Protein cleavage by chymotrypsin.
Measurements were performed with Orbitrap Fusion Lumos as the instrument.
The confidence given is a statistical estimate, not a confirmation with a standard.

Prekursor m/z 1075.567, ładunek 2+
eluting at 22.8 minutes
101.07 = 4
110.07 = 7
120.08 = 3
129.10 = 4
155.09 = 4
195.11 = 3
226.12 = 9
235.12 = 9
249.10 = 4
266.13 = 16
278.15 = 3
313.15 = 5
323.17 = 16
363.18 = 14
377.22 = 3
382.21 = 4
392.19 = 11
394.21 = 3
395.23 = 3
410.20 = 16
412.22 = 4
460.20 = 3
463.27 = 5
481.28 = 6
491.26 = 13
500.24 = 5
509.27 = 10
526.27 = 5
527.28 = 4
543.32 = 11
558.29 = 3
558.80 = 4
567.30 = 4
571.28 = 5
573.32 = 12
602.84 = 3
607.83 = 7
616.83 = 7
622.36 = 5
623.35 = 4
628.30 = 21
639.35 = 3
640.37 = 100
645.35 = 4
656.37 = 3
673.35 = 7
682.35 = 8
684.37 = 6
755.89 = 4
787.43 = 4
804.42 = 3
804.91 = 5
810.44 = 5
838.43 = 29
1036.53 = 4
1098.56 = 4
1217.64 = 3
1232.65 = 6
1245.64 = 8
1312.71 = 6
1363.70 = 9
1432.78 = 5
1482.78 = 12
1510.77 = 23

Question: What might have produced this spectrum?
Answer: HQPHQPLPPTVMFPPQSVL, 99%

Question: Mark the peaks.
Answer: 101.07 Imm-Q; 110.07 Imm-H; 120.08 Imm-F; 195.11 internal PP; 226.12 internal QP; 235.12 internal PH; 249.10 b2-NH3; 266.13 b2; 313.15 internal PQS; 323.17 internal PPQ; 363.18 b3; 395.23 internal PPTV; 410.20 internal PPQS; 412.22 internal PQSV; 500.24 b4; 509.27 internal PPQSV; 526.27 internal PPTVM; 543.32 y5; 558.29 b10-H2O 2+; 558.80 b10-H2O 2+ 13C; 567.30 b10 2+; 573.32 internal PHQPL; 607.83 b11-H2O 2+; 616.83 b11 2+; 622.36 y6-H2O; 623.35 y6-NH3; 628.30 b5; 640.37 y6; 673.35 b12-H2O 2+; 682.35 b12 2+; 755.89 b13 2+; 787.43 y7; 804.42 b14 2+; 804.91 b14 2+ 13C; 810.44 a7; 838.43 b7; 1232.65 b11; 1312.71 y12; 1363.70 b12; 1482.78 a13; 1510.77 b13

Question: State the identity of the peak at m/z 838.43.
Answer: m/z 838.43 is assigned as b7, that is, the first 7 residues (HQPHQPL), charge 1+.

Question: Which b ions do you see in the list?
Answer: b2, b3, b4, b5, b7, b10, b11, b12, b13 and b14.

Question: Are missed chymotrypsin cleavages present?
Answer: No missed sites.